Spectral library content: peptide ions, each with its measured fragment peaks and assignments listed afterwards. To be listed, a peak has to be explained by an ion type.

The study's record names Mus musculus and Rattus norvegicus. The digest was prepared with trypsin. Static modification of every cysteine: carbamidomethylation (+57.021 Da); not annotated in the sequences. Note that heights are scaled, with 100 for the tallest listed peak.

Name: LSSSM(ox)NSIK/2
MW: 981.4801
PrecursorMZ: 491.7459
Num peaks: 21
129.1020 53 y1-H2O
130.0854 20 y1-NH3
147.1122 31 y1
173.1282 75 a2
183.1122 17 b2-H2O
201.1227 47 b2
260.1971 8 y2
270.1421 7 b3-H2O
347.2265 12 y3
382.6827 8 y7-H2O++
461.2711 14 y4
608.3017 17 y5
631.3345 13 y6-CH4SO
695.3389 31 y6
718.3694 67 y7-CH4SO
772.3895 23 b8-CH4SO
782.3660 84 y7
805.3995 63 y8-CH4SO
851.3781 8 y8-H2O
869.4018 100 y8
870.3936 10 y8 13C
Confidence: secure

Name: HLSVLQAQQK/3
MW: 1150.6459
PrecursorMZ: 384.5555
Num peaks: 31
101.0711 61 imm. Q
110.0712 54 imm. H
129.1019 52 y1-H2O
130.0862 18 y1-NH3
147.1123 26 y1
173.1283 6 internal LS-CO
200.1023 16 internal QA
201.1229 6 internal LS
223.1551 27 a2
242.1497 7 internal LQ
251.1496 91 b2
257.1257 6 internal QQ
257.1606 19 y2-H2O
258.1433 32 y2-NH3
275.1706 24 y2
320.1706 26 b3-H2O
328.1612 11 internal QAQ
338.1808 44 b3
366.2133 8 b7-H2O++
386.2011 24 y3-NH3
403.2290 12 y3
409.2543 15 a4
419.2391 89 b4-H2O
437.2496 100 b4
457.2379 6 y4-NH3
474.2656 67 y4
522.3392 10 a5
532.3265 7 b5-H2O
550.3345 29 b5
585.2944 63 y5-NH3
602.3236 29 y5
Confidence: secure